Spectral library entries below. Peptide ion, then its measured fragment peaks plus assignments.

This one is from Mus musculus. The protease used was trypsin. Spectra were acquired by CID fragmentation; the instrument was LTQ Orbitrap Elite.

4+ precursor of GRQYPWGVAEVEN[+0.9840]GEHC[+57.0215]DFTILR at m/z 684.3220
284.139	3	int PW
380.699	4	?
394.696	9	b6²⁺
423.206	6	b7²⁺
458.742	13	?
463.736	4	b8-H2O²⁺
464.231	5	b8-NH3²⁺
472.740	66	b8²⁺
494.262	12	?
499.252	2	b9-H2O²⁺
499.749	4	b9-NH3²⁺
502.334	3	y4
505.251	8	b4
508.259	71	b9²⁺
530.913	7	y13³⁺
531.257	12	?
531.577	2	?
558.783	3	?
564.276	3	?
572.780	54	b10²⁺
573.924	3	y14³⁺
574.267	5	?
574.594	3	?
591.604	3	?
595.785	4	y9²⁺
597.605	26	y15³⁺
608.315	9	?
613.308	3	b11-H2O²⁺
613.806	4	b11-NH3²⁺
622.314	86	b11²⁺
624.295	8	y10²⁺
630.628	7	y16³⁺
637.305	2	?
649.404	3	y5
649.635	11	y17³⁺
665.321	6	?
665.571	5	?
672.810	8	y11-H2O²⁺
673.300	10	y11-NH3²⁺
686.834	10	b12²⁺
687.337	11	b12²⁺+i
737.326	13	y12-H2O²⁺
744.013	4	y19³⁺
744.346	7	b13²⁺
746.330	100	y12²⁺
772.862	3	b14²⁺
773.362	4	b14²⁺+i
786.858	3	y13-H2O²⁺
788.382	12	b6
795.864	60	y13²⁺
837.881	3	?
845.405	9	b7
851.378	8	y14-H2O²⁺
860.385	84	y14²⁺
877.896	4	?
886.900	4	y15-H2O²⁺
895.904	75	y15²⁺
924.460	4	y7
944.472	23	b8
945.936	5	?
946.454	6	?
973.950	16	y17²⁺
1015.511	7	b9
1144.558	4	b10
Assignment confidence: very strong, 98%

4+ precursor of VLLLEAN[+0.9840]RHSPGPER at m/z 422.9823
175.119	1	y1
185.165	13	a2
213.160	13	b2
253.166	4	?
270.193	2	?
278.148	1	y5²⁺
326.242	1	b3
374.520	1	y10³⁺
391.762	1	?
413.759	2	?
414.256	3	?
415.212	1	?
442.919	2	?
443.252	7	?
455.229	6	y12³⁺
461.740	1	?
480.947	2	?
486.920	8	?
492.923	100	y13³⁺
494.252	4	?
519.288	2	?
524.612	1	?
530.618	14	y14³⁺
555.291	1	y5
575.330	7	?
615.846	1	?
625.797	1	y11²⁺
670.403	2	?
Assignment confidence: strong, 85%